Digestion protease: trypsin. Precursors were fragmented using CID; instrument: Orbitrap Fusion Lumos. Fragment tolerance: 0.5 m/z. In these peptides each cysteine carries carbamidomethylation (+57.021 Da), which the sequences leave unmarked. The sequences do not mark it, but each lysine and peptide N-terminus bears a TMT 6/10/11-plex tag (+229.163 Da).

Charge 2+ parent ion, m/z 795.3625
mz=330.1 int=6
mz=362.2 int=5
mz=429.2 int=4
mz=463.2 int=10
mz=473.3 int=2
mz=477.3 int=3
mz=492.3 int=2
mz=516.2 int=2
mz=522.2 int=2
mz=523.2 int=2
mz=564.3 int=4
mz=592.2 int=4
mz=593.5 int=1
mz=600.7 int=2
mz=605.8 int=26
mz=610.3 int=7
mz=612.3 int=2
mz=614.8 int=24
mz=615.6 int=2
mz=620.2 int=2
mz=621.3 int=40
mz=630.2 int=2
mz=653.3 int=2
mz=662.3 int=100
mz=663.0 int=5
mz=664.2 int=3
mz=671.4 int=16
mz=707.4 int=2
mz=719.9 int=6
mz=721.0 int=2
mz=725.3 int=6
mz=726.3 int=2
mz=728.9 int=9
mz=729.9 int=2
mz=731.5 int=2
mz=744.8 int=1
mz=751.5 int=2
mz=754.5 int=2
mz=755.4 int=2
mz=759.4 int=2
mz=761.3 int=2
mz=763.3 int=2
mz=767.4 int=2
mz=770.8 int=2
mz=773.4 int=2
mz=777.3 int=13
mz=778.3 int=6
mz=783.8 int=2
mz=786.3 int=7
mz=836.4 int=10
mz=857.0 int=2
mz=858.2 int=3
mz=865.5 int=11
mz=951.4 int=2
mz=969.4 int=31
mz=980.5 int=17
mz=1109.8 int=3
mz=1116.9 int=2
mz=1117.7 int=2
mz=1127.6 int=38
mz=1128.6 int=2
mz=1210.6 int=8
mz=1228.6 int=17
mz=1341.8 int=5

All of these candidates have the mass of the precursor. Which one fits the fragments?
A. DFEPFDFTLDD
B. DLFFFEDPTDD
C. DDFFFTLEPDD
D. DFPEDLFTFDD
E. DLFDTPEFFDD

A - DFEPFDFTLDD. Ion types: b and y; matched: 12 for A, 2 for B, 3 for C, 2 for D and 2 for E.

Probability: 0.99
Peak identities:
mz,ion
362.2,y3
463.2,y4
592.2,y5-H2O
610.3,y5
621.3,b3
725.3,y6
726.3,y6 13C
786.3,parent-H2O++
865.5,b5
951.4,y8-H2O
969.4,y8
980.5,b6
1127.6,b7
1128.6,b7 13C
1210.6,b8-H2O
1228.6,b8
1341.8,b9